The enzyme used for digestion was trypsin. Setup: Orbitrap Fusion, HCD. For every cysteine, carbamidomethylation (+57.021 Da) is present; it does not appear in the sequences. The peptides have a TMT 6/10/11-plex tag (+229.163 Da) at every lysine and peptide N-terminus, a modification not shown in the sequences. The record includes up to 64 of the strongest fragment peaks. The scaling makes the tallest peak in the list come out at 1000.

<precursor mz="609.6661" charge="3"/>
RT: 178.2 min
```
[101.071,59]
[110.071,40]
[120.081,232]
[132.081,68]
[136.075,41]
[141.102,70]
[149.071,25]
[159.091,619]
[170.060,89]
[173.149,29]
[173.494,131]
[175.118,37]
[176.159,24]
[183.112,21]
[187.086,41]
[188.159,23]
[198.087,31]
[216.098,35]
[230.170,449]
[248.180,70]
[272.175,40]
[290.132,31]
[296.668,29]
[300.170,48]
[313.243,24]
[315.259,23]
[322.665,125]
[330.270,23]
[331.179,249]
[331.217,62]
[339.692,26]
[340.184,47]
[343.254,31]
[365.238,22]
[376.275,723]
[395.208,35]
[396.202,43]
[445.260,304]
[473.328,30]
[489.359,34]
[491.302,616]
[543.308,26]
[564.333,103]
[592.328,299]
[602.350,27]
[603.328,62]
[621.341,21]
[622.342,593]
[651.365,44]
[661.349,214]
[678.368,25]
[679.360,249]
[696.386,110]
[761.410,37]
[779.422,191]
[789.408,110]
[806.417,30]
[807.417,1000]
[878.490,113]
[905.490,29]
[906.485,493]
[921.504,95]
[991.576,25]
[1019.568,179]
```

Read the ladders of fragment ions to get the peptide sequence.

A neutral mass of 1825.976 Da follows from the precursor at m/z 609.6661 with charge 3+.

y series | from C-terminus | start H2O + H+ (19.018):
y1 376.275: +357.257 = K(+229.16)
y2 491.302: +115.027 = D
y3 622.342: +131.040 = M
y5 921.504: +299.162 = possibly L/I + W (order not shown)
Final y -> MH+: 905.48 = a gap, not read here

b ladder from the N-terminus, baseline proton = 1.007:
b1 331.217: +330.210 = T with the terminal +229.16
b2 445.260: +114.043 = N
b3 592.328: +147.068 = F
b4 679.360: +87.032 = S
b5 807.417: +128.057 = Q
b6 906.485: +99.068 = V
b7 1019.568: +113.083 = L/I

The complement of y 622.342 lies 186.08 from b 1019.568: W

With a calculated mass of 1825.980 Da, TNFSQVLWMDK is the matched peptide. Telling L from I takes more than these masses.

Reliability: 99%
Identified fragments:
- y(1), 376.275
- y(2), 491.302
- y(3), 622.342
- y(5), 921.504
- b(1), 331.217
- b(2), 445.260
- b(3), 592.328
- b(4), 679.360
- b(5), 807.417
- b(6), 906.485
- b(7), 1019.568
- y(4)-NH3++, 396.202
- b(4)-H2O, 661.349
- b(5)-H2O, 789.408
- a(3), 564.333
- a(4), 651.365
- a(5), 779.422
- a(6), 878.490
- a(7), 991.576
- internal SQ-H2O, 198.087
- internal SQ, 216.098
- internal LW-CO, 272.175
- internal LW, 300.170
- immonium Q, 101.071
- immonium F, 120.081
- immonium W, 159.091
- whole tag, 230.170